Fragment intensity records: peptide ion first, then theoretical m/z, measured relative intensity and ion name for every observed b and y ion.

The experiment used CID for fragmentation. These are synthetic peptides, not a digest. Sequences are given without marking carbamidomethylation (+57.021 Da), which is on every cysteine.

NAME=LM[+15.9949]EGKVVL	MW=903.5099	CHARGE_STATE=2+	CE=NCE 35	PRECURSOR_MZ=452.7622
peak_mz | Abund (%) | label
132.102 | 9 | y1+
231.170 | 12 | y2+
261.127 | 31 | b2+
322.703 | 4 | y6++
330.239 | 3 | y3+
337.681 | 6 | b6++
387.215 | 100 | b7++
390.169 | 12 | b3+
396.220 | 28 | y7++
447.191 | 6 | b4+
458.334 | 1 | y4+
515.355 | 16 | y5+
575.286 | 10 | b5+
644.398 | 77 | y6+
674.354 | 28 | b6+
773.423 | 75 | b7+
791.433 | 9 | y7+

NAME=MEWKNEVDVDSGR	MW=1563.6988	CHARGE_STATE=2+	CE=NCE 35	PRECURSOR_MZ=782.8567
peak_mz | Abund (%) | label
261.090 | 4 | b2+
319.172 | 26 | y3+
434.199 | 10 | y4+
447.170 | 11 | b3+
533.268 | 36 | y5+
559.775 | 11 | y10++
575.265 | 4 | b4+
648.295 | 27 | y6+
652.815 | 100 | y11++
667.290 | 1 | b11++
689.308 | 8 | b5+
717.336 | 3 | y12++
747.363 | 28 | y7+
818.350 | 8 | b6+
876.406 | 23 | y8+
917.419 | 10 | b7+
990.449 | 92 | y9+
1032.446 | 22 | b8+
1118.544 | 16 | y10+
1131.514 | 7 | b9+
1246.541 | 17 | b10+
1304.623 | 5 | y11+

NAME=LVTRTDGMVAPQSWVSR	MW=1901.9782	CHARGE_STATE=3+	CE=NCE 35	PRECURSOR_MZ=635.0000
peak_mz | Abund (%) | label
213.160 | 2 | b2+
262.151 | 4 | y2+
274.153 | 1 | y4++
361.219 | 5 | y3+
430.225 | 100 | y7++
437.726 | 4 | b8++
465.743 | 37 | y8++
470.309 | 1 | b4+
487.260 | 26 | b9++
515.277 | 5 | y9++
522.779 | 64 | b10++
547.299 | 6 | y4+
571.356 | 2 | b5+
609.308 | 4 | y11++
666.822 | 3 | y12++
678.851 | 7 | b13++
762.389 | 6 | y6+
771.890 | 5 | b14++
795.396 | 2 | y14++
821.424 | 12 | b15++
845.920 | 4 | y15++
859.442 | 68 | y7+
864.941 | 2 | b16++
874.445 | 9 | b8+
930.479 | 14 | y8+
973.514 | 16 | b9+
1029.548 | 2 | y9+
1044.551 | 36 | b10+

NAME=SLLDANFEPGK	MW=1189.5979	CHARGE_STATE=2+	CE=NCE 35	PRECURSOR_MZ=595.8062
peak_mz | Abund (%) | label
201.123 | 24 | b2+
204.134 | 5 | y2+
289.153 | 1 | y5++
301.187 | 100 | y3+
314.207 | 15 | b3+
429.234 | 10 | b4+
430.230 | 24 | y4+
495.748 | 72 | y9++
500.271 | 10 | b5+
552.290 | 12 | y10++
577.298 | 45 | y5+
614.314 | 8 | b6+
691.341 | 26 | y6+
761.383 | 15 | b7+
762.378 | 32 | y7+
877.405 | 57 | y8+
890.425 | 58 | b8+
987.478 | 3 | b9+
990.489 | 54 | y9+
1044.500 | 6 | b10+

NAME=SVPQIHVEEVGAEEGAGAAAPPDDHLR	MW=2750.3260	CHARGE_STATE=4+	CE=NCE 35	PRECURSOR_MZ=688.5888
peak_mz | Abund (%) | label
425.262 | 3 | y3+
460.733 | 1 | y8++
496.251 | 1 | y9++
560.281 | 4 | y11++
588.306 | 1 | b11++
595.799 | 2 | y12++
623.825 | 5 | b12++
752.868 | 6 | b14++
788.871 | 3 | y16++
817.382 | 6 | y17++
849.421 | 4 | y7+
855.749 | 100 | y25+++
916.445 | 1 | b19++
951.963 | 2 | b20++

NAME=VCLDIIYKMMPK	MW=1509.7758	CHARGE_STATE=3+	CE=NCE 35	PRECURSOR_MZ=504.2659
peak_mz | Abund (%) | label
244.166 | 6 | y2+
260.106 | 17 | b2+
317.674 | 1 | y5++
373.190 | 3 | b3+
375.206 | 3 | y3+
399.206 | 2 | y6++
455.748 | 2 | y7++
488.217 | 7 | b4+
512.290 | 10 | y8++
568.796 | 1 | b9++
569.804 | 13 | y9++
601.301 | 5 | b5+
626.346 | 100 | y10++
634.341 | 5 | y5+
706.361 | 88 | y11++
714.385 | 2 | b6+
797.405 | 6 | y6+
877.449 | 1 | b7+
910.489 | 2 | y7+

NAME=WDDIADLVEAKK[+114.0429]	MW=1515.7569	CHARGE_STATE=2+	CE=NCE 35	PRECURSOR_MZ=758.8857
peak_mz | Abund (%) | label
261.156 | 24 | y1+
302.114 | 8 | b2+
389.251 | 28 | y2+
401.245 | 4 | y6++
417.140 | 34 | b3+
460.288 | 44 | y3+
494.277 | 1 | y8++
530.225 | 20 | b4+
589.330 | 100 | y4+
601.262 | 18 | b5+
608.333 | 16 | y10++
665.846 | 4 | y11++
688.399 | 82 | y5+
716.289 | 33 | b6+
801.483 | 52 | y6+
829.373 | 28 | b7+
916.510 | 61 | y7+
928.441 | 33 | b8+
987.547 | 84 | y8+
1057.484 | 17 | b9+
1100.631 | 12 | y9+
1128.521 | 13 | b10+
1215.658 | 14 | y10+
1256.616 | 14 | b11+
1330.685 | 2 | y11+

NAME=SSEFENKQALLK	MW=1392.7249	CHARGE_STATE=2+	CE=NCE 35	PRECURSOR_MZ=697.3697
peak_mz | Abund (%) | label
260.197 | 38 | y2+
304.114 | 11 | b3+
350.739 | 2 | y6++
373.281 | 35 | y3+
407.761 | 18 | y7++
444.318 | 45 | y4+
451.182 | 8 | b4+
472.282 | 5 | y8++
511.233 | 3 | b9++
545.816 | 100 | y9++
567.775 | 5 | b10++
572.377 | 61 | y5+
580.225 | 13 | b5+
610.338 | 42 | y10++
624.317 | 5 | b11++
653.854 | 17 | y11++
814.515 | 81 | y7+
822.363 | 30 | b7+
943.557 | 74 | y8+
950.421 | 22 | b8+
1021.458 | 30 | b9+
1090.625 | 55 | y9+
1134.543 | 63 | b10+
1219.668 | 5 | y10+
1247.627 | 72 | b11+

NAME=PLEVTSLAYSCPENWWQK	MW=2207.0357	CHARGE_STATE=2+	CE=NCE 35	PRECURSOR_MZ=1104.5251
peak_mz | Abund (%) | label
340.187 | 7 | b3+
439.255 | 14 | b4+
461.251 | 15 | y3+
540.303 | 12 | b5+
617.769 | 2 | y9++
627.335 | 6 | b6+
647.330 | 12 | y4+
740.419 | 9 | b7+
761.373 | 13 | y5+
811.456 | 22 | b8+
885.401 | 2 | y14++
890.416 | 3 | y6+
934.935 | 2 | y15++
974.519 | 22 | b9+
987.468 | 90 | y7+
999.457 | 3 | y16++
1055.999 | 1 | y17++
1061.551 | 23 | b10+
1147.499 | 63 | y8+
1221.582 | 17 | b11+
1234.531 | 100 | y9+
1318.635 | 1 | b12+
1397.594 | 100 | y10+
1447.677 | 7 | b13+
1468.631 | 83 | y11+
1561.720 | 8 | b14+
1581.715 | 16 | y12+
1668.748 | 19 | y13+
1747.800 | 14 | b15+
1769.795 | 15 | y14+
1868.864 | 4 | y15+
1933.879 | 5 | b16+

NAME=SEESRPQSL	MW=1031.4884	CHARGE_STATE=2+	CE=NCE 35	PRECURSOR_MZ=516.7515
peak_mz | Abund (%) | label
217.082 | 51 | b2+
219.134 | 20 | y2+
346.124 | 13 | b3+
347.193 | 3 | y3+
407.688 | 6 | b7++
408.714 | 7 | y7++
433.157 | 10 | b4+
444.245 | 86 | y4+
451.204 | 70 | b8++
473.235 | 2 | y8++
589.258 | 96 | b5+
600.346 | 16 | y5+
686.310 | 2 | b6+
687.378 | 46 | y6+
814.369 | 37 | b7+
816.421 | 100 | y7+
901.401 | 6 | b8+

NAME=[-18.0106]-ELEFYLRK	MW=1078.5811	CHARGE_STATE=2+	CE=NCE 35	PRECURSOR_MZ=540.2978
peak_mz | Abund (%) | label
225.123 | 17 | b2+
290.184 | 2 | y4++
303.214 | 22 | y2+
354.166 | 39 | b3+
363.719 | 46 | y5++
416.298 | 58 | y3+
428.240 | 16 | y6++
484.782 | 1 | y7++
501.234 | 30 | b4+
579.361 | 100 | y4+
664.298 | 8 | b5+
726.430 | 44 | y5+
855.472 | 5 | y6+
933.483 | 24 | b7+

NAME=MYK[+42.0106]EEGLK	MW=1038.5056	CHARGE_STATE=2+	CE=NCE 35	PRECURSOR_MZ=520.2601
peak_mz | Abund (%) | label
260.197 | 1 | y2+
295.111 | 14 | b2+
317.218 | 8 | y3+
373.208 | 6 | y6++
446.261 | 9 | y4+
447.207 | 2 | b7++
454.740 | 26 | y7++
465.217 | 23 | b3+
575.304 | 34 | y5+
594.259 | 5 | b4+
723.302 | 3 | b5+
745.409 | 100 | y6+
780.323 | 1 | b6+
893.407 | 7 | b7+
908.472 | 29 | y7+